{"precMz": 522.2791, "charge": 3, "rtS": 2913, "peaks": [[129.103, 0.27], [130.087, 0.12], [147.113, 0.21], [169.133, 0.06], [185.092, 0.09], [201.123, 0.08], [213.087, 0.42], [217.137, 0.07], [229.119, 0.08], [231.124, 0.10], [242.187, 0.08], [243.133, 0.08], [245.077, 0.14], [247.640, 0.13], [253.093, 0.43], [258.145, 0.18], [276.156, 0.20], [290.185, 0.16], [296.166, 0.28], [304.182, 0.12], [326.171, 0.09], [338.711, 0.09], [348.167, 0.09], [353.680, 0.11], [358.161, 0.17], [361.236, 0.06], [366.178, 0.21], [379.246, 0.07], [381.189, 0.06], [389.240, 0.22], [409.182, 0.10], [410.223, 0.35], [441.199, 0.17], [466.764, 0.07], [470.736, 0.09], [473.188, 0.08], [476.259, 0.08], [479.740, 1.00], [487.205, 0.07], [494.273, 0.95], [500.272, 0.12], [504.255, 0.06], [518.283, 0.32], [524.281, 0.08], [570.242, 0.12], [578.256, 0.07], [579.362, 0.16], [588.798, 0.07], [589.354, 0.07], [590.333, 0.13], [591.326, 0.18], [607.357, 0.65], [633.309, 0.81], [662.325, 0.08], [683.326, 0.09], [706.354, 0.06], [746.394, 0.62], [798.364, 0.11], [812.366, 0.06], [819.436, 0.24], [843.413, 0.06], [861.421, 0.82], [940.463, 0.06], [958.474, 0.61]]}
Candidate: LKHDIPDLDELEK [confident, 99%]
Chemical formula: C69H113N17O24
Calculated monoisotopic mass: 1563.8144 Da
Share of listed intensity explained: 87%
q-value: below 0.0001
Observed mass: 1563.815 Da
Order not shown by the fragments: L1-K2
Peak identities:
y1 147.113
y2 276.156
y3 389.240
y4 518.283
y5 633.309
y6 746.394
y7 861.421
y8 958.474
y8 2+ 479.740
y11 2+ 662.325
b2 242.187
b3 379.246
b4 494.273
b4 2+ 247.640
b5 607.357
b5 2+ 304.182
b7 819.436
b7 2+ 410.223
b8 2+ 466.764
b9 2+ 524.281
b10 2+ 588.798
y1-H2O 129.103
y1-NH3 130.087
y2-H2O 258.145
y4-H2O 500.272
y7-H2O 843.413
y8-H2O 940.463
y8-H2O 2+ 470.736
b3-H2O 361.236
b4-H2O 476.259
b5-NH3 590.333
a5 579.362
PD-CO internal 185.092
DI-CO internal 201.123
PD internal 213.087
DI internal 229.119
EL internal 243.133
DE internal 245.077
HD internal 253.093
DIP internal 326.171
LDE internal 358.161
HDI internal 366.178
KHD internal 381.189
DIPD internal 441.199
DLDE internal 473.188
DELE internal 487.205
PDLDE internal 570.242
PDLDEL internal 683.326

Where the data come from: Species: Moorella thermoacetica ATCC 39073. Recorded for this sample: strain: ATCC 39073. The proteins had been digested by trypsin. Spectra from Orbitrap Fusion Lumos, fragmentation method HCD.